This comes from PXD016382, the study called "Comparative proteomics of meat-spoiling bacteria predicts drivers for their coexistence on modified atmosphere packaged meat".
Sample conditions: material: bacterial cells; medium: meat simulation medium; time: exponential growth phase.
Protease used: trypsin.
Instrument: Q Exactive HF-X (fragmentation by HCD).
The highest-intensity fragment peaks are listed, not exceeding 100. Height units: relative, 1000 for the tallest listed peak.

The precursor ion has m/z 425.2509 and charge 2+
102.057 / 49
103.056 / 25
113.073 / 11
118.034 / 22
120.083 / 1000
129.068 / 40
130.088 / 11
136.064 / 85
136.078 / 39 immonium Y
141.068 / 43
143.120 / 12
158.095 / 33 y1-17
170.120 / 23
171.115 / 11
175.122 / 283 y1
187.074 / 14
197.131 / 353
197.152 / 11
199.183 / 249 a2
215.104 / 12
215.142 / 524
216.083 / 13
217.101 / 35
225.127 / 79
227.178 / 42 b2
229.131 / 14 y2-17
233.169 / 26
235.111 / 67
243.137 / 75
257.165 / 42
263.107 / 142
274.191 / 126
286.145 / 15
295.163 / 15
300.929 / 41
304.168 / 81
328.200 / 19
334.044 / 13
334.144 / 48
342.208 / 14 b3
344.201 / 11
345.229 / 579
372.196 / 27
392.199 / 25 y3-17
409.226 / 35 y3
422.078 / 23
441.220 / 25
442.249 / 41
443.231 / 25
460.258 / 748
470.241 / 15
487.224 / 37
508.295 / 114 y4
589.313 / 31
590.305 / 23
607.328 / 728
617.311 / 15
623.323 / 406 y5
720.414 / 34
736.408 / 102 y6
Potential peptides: {"IIDVYAR": "firm, 98%"}
Mods: none
Calculated mass: 848.4756 Da
Backbone bonds with an ion: 5 of 6
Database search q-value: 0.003
Taxon: Brochothrix thermosphacta
Residues the ladder does not order: Y5-A6